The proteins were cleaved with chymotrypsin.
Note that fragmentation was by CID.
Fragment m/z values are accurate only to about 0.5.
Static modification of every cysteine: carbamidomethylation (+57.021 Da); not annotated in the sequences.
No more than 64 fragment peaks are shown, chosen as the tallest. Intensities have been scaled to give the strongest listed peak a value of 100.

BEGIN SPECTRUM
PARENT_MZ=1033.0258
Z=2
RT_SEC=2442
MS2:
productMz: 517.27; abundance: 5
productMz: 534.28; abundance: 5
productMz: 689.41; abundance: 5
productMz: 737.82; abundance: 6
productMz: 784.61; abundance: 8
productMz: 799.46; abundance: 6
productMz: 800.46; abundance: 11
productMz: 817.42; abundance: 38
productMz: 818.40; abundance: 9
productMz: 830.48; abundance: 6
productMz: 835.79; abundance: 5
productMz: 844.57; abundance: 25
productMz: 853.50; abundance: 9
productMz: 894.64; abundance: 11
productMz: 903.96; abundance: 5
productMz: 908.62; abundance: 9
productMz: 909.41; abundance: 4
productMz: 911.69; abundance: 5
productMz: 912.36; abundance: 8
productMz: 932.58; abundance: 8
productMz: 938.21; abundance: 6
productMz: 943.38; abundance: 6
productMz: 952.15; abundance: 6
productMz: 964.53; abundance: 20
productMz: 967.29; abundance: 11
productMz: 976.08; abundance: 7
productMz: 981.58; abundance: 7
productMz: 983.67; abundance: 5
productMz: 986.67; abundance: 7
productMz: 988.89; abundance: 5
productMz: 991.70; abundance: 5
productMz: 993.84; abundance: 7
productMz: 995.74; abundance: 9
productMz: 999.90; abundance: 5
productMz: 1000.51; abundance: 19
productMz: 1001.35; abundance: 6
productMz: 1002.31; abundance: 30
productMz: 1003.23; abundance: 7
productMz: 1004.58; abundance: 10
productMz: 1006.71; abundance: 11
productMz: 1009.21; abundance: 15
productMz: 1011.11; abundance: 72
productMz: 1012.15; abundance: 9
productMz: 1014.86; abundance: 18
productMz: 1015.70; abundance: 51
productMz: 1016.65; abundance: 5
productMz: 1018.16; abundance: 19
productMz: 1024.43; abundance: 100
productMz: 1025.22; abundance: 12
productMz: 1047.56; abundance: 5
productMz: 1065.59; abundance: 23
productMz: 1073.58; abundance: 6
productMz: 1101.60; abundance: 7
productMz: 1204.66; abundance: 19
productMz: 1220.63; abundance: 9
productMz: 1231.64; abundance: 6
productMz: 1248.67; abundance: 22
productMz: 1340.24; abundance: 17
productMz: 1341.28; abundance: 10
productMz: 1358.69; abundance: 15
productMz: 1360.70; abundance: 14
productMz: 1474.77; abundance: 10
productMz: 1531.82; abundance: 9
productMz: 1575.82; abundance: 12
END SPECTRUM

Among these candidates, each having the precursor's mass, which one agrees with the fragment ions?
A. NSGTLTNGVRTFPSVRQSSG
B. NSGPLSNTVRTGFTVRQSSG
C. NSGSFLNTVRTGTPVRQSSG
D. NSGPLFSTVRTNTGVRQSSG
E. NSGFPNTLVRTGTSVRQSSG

Choice A (NSGTLTNGVRTFPSVRQSSG).

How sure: 0.99
Peak annotations:
517.27,y5-NH3
534.28,y5
689.41,y13 2+
799.46,y8-H2O
800.46,y8-NH3
817.42,y8
818.40,y8 isotope
853.50,y16 2+
903.96,y17 2+
908.62,b17 2+
932.58,y18 2+
964.53,y9
976.08,y19 2+
995.74,b19 2+
1000.51,b10
1001.35,b10 isotope
1024.43,parent-H2O 2+
1047.56,y10-H2O
1065.59,y10
1073.58,a11
1101.60,b11
1204.66,y11-NH3
1220.63,a12
1231.64,b12-NH3
1248.67,b12
1360.70,y13-NH3
1474.77,y14-NH3
1531.82,b15
1575.82,y15-NH3